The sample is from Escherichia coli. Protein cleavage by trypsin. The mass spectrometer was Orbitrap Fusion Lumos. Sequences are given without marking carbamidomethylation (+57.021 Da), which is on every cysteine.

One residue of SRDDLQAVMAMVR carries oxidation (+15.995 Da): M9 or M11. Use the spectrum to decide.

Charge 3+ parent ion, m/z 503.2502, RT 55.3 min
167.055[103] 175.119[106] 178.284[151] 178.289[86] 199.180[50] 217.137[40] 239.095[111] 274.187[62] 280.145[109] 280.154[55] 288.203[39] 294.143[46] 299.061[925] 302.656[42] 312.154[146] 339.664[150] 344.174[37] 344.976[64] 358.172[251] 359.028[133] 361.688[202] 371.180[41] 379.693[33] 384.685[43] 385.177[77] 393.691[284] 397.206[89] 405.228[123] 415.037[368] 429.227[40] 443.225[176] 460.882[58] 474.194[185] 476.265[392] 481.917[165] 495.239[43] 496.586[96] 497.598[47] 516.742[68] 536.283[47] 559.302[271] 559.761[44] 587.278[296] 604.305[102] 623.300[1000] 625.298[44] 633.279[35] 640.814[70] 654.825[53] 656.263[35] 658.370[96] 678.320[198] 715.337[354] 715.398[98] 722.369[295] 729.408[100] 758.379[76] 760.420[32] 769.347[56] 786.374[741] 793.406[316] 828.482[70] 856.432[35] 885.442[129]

On the basis of y3 at 405.228, y4 at 476.265 and b9++ at 516.742, the site that fits is M9, not M11. The modification lies on M9, hence SRDDLQAVM(ox)AMVR.

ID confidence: 0.99
Assignments: 623.300 y5, 786.374 b7, 476.265 y4, 715.337 b6, 793.406 y7, 587.278 b5, 722.369 y6, 393.691 b7++, 559.302 y5-CH4SO, 358.172 b6++, 361.688 y6++, 474.194 b4, 443.225 b8++, 481.917 precursor-CH4SO+++, 312.154 y5++, 885.442 b8, 405.228 y3, 175.119 y1, 729.408 y7-CH4SO, 658.370 y6-CH4SO, 397.206 y7++, 385.177 b7-NH3++, 758.379 a7, 516.742 b9++, 274.187 y2, 769.347 b7-NH3, 280.154 y5-CH4SO++, 294.143 b5++, 384.685 b7-H2O++